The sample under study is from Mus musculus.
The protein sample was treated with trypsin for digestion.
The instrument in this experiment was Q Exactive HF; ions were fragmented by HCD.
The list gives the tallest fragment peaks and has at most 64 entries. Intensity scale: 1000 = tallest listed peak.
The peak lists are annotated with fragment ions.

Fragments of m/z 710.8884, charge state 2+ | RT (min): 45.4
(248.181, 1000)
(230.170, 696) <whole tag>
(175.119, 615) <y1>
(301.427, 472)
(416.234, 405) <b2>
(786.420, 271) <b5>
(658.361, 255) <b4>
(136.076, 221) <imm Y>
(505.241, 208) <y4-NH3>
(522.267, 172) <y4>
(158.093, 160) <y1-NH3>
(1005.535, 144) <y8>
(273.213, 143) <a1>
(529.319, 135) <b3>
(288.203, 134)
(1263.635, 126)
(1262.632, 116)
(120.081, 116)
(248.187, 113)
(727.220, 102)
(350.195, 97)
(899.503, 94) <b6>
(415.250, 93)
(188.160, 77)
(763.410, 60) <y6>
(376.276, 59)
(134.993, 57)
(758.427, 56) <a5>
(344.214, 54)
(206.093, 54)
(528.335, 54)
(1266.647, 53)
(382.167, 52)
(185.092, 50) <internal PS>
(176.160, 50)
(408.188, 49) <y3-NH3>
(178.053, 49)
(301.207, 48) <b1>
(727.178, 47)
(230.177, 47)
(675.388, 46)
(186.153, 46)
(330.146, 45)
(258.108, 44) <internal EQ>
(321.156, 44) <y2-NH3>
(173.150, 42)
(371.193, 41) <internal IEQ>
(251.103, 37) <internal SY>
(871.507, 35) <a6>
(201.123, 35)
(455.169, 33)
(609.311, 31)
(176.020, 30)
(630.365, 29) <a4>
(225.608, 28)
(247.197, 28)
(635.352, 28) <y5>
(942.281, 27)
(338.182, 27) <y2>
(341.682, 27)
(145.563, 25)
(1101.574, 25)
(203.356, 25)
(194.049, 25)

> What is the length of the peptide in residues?
Length: 10 residues.

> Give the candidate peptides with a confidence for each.
[TMT6plex]-ADIEQLPSYR, very high

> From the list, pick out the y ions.
y1, y2, y4, y5, y6 and y8.